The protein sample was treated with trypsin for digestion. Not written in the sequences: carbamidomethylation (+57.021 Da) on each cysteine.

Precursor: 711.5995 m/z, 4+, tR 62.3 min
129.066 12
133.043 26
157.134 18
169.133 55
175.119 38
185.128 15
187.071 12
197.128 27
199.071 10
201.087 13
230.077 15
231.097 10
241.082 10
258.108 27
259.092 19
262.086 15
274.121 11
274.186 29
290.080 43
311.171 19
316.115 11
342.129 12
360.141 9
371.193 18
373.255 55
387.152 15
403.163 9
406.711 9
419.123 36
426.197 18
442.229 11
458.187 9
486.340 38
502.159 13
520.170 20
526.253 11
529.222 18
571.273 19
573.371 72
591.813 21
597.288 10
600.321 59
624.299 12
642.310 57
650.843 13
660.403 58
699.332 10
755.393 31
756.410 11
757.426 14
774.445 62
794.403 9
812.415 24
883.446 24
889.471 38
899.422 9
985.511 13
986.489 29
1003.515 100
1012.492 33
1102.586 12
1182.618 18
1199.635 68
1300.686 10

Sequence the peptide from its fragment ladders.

The precursor is at m/z 711.5995, its charge is 4+, and its neutral mass is 2842.369 Da.

y series, read from the C-terminus, beginning at water plus a proton (19.018):
y1 175.119: +156.101 = R
y2 274.186: +99.067 = V
y3 373.255: +99.069 = V
y4 486.340: +113.085 = L/I
y5 573.371: +87.031 = S
y6 660.403: +87.032 = S
y7 774.445: +114.042 = N
y8 889.471: +115.026 = D
y9 1003.515: +114.044 = N
y10 1102.586: +99.071 = V
y11 1199.635: +97.049 = P
y12 1300.686: +101.051 = T
The gap from the last y ion to the whole peptide (MH+) is 1542.69, which corresponds to a gap (residues unknown)

b series (read from the N-terminus; start 1.007, a proton):
b2 185.128: +184.121 = maybe A + L/I; order not shown
b ion 371.193: +186.065 = maybe W, or A + D, or E + G; order not shown
b ion 571.273: +200.080 = maybe A + E; order not shown
b ion 642.310: +71.037 = A
b ion 755.393: +113.083 = L/I
b ion 812.415: +57.022 = G
b ion 883.446: +71.031 = A
b ion 1012.492: +129.046 = E

Joining the ladders at b 1012.492 and y 1300.686: 531.21 = a gap (residues unknown)

That gives [184.121][186.065][200.080]ALGAE[531.21]TPVNDNSSLVVR; these steps do not settle the rest. Each L may be isoleucine.

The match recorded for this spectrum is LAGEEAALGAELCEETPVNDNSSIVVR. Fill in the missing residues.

LA accounts for the 184.121 gap (calc. 184.121).
GE accounts for the 186.065 gap (calc. 186.064).
EA accounts for the 200.080 gap (calc. 200.080).
LC[Carbamidomethyl]EE accounts for the 531.21 gap (calc. 531.200).
Calculated mass 2842.365 Da; observed 2842.369 Da.

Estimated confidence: 0.99
Ion assignments: int AG = 129.07 | immonium C(cam) = 133.04 | a2 = 157.13 | int PV-CO = 169.13 | y1 = 175.12 | b2 = 185.13 | int GE = 187.07 | int PV = 197.13 | int EA = 201.09 | int ND = 230.08 | int ET = 231.10 | int EE-H2O = 241.08 | int AGE = 258.11 | int EE = 259.09 | int CE-CO = 262.09 | int LC = 274.12 | y2 = 274.19 | int CE = 290.08 | int PVN = 311.17 | int GEE = 316.12 | int EET-H2O = 342.13 | int EET = 360.14 | b4 = 371.19 | y3 = 373.26 | int AGEE = 387.15 | int ELC = 403.16 | int CEE = 419.12 | int PVND = 426.20 | y4 = 486.34 | int CEET = 520.17 | b6 = 571.27 | y5 = 573.37 | y11-NH3++ = 591.81 | y11++ = 600.32 | b7-H2O = 624.30 | b7 = 642.31 | y12++ = 650.84 | y6 = 660.40 | b8 = 755.39 | y7-NH3 = 757.43 | y7 = 774.45 | b9-H2O = 794.40 | b9 = 812.42 | b10 = 883.45 | y8 = 889.47 | y9-H2O = 985.51 | y9-NH3 = 986.49 | y9 = 1003.52 | b11 = 1012.49 | y10 = 1102.59 | y11-NH3 = 1182.62 | y11 = 1199.64 | y12 = 1300.69